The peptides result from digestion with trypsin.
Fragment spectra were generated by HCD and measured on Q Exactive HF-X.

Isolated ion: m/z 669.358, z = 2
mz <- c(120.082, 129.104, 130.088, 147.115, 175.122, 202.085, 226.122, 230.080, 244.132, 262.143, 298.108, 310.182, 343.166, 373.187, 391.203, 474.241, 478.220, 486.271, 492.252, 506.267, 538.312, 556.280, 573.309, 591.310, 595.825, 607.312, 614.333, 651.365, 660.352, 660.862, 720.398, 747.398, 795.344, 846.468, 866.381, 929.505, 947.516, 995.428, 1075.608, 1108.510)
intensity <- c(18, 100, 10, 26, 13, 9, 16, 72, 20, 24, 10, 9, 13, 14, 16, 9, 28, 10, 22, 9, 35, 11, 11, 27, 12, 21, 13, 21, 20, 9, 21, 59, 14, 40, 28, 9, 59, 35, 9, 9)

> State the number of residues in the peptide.
12 amino acid residues.

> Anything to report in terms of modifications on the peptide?
No reportable modification.

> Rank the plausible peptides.
FDKTVGVISEDK (0.99)

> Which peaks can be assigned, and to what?
129.104  y(1)-H2O
846.468  y(8)
538.312  y(10)^2
478.220  y(4)
147.115  y(1)
262.143  y(2)
492.252  b(4)
660.352  prec-H2O^2
244.132  y(2)-H2O
120.082  imm. F
391.203  b(3)
373.187  b(3)-H2O
595.825  y(11)^2
573.309  b(5)-H2O
130.088  y(1)-NH3
474.241  b(4)-H2O
1075.608  y(10)